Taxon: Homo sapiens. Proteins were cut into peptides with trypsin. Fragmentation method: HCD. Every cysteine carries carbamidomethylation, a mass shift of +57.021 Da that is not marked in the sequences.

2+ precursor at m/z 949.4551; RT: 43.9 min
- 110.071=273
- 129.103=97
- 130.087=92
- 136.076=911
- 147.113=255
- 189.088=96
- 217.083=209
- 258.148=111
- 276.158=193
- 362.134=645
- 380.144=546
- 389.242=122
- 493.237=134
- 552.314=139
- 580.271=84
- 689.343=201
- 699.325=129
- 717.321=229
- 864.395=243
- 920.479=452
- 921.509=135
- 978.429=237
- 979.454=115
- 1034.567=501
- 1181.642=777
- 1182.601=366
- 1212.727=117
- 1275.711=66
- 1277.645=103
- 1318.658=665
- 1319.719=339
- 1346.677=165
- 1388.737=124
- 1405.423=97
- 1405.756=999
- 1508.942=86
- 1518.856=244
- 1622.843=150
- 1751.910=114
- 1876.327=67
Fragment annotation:
147.113	y1
276.158	y2
389.242	y3
552.314	y4
920.479	y7
1318.658	y10
217.083	b2
380.144	b3
493.237	b4
580.271	b5
717.321	b6
864.395	b7
978.429	b8
129.103	y1-18
130.087	y1-17
258.148	y2-18
362.134	b3-18
189.088	a2
110.071	immonium H
136.076	immonium Y
ID: DTYLSHFNPRDYLEK (99%)
Mass error: -2.6 ppm | Backbone bonds with an ion: 11 of 14 | Source protein: Nicotinamide N-methyltransferase (NNMT, P40261) | Residues: 9-23 | Measured neutral mass: 1896.896 Da | Order not fixed by the main ion series: D1-T2, P9-D11